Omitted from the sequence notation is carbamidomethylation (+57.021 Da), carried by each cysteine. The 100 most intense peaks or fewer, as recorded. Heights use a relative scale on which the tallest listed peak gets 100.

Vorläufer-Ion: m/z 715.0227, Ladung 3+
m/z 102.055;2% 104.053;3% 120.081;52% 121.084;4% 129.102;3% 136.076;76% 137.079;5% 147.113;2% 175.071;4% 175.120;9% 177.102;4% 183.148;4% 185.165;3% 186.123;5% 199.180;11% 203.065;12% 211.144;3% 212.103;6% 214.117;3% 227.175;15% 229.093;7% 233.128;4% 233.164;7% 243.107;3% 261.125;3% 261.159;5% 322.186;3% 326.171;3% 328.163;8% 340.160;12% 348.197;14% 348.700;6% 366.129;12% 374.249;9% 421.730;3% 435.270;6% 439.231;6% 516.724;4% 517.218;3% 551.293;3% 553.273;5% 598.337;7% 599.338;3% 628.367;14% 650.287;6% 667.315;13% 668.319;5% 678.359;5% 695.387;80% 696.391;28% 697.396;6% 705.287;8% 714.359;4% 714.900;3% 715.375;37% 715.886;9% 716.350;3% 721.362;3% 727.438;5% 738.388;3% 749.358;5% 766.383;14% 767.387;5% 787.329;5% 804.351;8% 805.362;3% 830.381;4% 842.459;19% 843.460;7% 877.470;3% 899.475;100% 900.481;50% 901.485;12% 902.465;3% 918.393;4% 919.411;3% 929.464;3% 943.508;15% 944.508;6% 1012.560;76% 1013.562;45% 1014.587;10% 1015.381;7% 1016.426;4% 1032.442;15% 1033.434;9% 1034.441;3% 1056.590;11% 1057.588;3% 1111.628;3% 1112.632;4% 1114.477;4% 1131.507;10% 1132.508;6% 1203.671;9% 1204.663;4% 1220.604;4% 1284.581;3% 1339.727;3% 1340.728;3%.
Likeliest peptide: SDYPNQVNNVLGFPYIFR, firm, 99%
Mods: none; Formula: C100H143N25O28; Theoretical neutral mass: 2142.0534 Da; Precursor error: -3.3 ppm; Matched intensity: 74%; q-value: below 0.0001; Order taken from the database: S1-D2, P4-Q6
Fragment matches: 899.475 y7 | 695.387 y5 | 136.076 immonium Y | 1012.560 y8 | 120.081 immonium F | 900.481 y7 isotope | 1013.562 y8 isotope | 696.391 y5 isotope | 842.459 y6 | 1032.442 b9 | 348.197 y5++ | 667.315 int PNQVNN | 203.065 b2 | 340.160 int PNQ | 366.129 b3 | 901.485 y7 2nd isotope | 1131.507 b10 | 175.120 y1 | 328.163 int VNN | 705.287 b6 | 804.351 b7 | 598.337 y4 | 843.460 y6 isotope | 229.093 int NN | 233.164 int IF-CO | 348.700 y5++ isotope | 212.103 int PN | 439.231 int PNQV | 435.270 y3 | 697.396 y5 2nd isotope | 1132.508 b10 isotope | 787.329 b7-NH3 | 678.359 y5-NH3 | 668.319 int PNQVNN isotope | 137.079 immonium Y isotope | 553.273 int PNQVN | 186.123 int VN-CO | 261.159 int IF | 918.393 b8 | 1114.477 b10-NH3 | 233.128 int YP-CO | 1112.632 y9 isotope | 175.071 a2 | 121.084 immonium F isotope | 322.186 y2 | 1339.727 y11 | 1111.628 y9 | 214.117 int VN | 805.362 b7 isotope | 421.730 y6++ | 261.125 int YP | 599.338 y4 isotope | 1340.728 y11 isotope | 243.107 int NQ | 1284.581 b12-NH3
Apparently also in the isolation window: LLFLTDVPGVLDK (2+, m/z 715.42): 147.113 y1 | 227.175 b2 | 628.367 y6 | 727.438 y7 | 943.508 y9 | 1056.590 y10

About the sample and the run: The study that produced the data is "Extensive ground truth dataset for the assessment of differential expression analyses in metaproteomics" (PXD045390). Digested with trypsin. Spectra were recorded on Orbitrap Exploris 480 using HCD fragmentation.